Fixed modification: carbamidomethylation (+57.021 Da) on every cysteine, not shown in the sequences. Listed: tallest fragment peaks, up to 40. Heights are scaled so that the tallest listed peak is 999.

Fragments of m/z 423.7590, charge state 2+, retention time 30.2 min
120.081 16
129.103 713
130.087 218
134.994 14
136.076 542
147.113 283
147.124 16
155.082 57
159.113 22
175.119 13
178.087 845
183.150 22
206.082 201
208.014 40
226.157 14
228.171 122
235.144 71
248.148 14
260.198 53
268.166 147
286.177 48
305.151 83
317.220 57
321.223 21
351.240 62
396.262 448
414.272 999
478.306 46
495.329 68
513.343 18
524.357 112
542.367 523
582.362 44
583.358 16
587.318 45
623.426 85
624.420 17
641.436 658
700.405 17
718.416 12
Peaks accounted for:
mz,ion
147.113,y1
260.198,y2
317.220,y3
414.272,y4
542.367,y5
641.436,y6
321.223,y6^2
206.082,b1
305.151,b2
587.318,b5
700.405,b6
129.103,y1-H2O
130.087,y1-NH3
396.262,y4-H2O
178.087,a1
155.082,int. PG
226.157,int. KP
228.171,int. VK
268.166,int. PGL
136.076,Imm-Y
Best hit: [+42.0106]-YVKPGLK (99%)
Modified residues: acetylation on the N-terminus | Chemical formula: C41H67N9O10 | Theoretical neutral mass: 845.5011 Da | Error: +2.8 ppm | Intensity explained: 89% | Protein: Ankyrin repeat domain-containing protein 49 (ANKRD49, Q8WVL7) | Observed mass: 845.503 Da | Order not shown by the fragments: none

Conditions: This sample is of Homo sapiens origin. Proteins were digested with trypsin. Tandem mass spectra were obtained by HCD.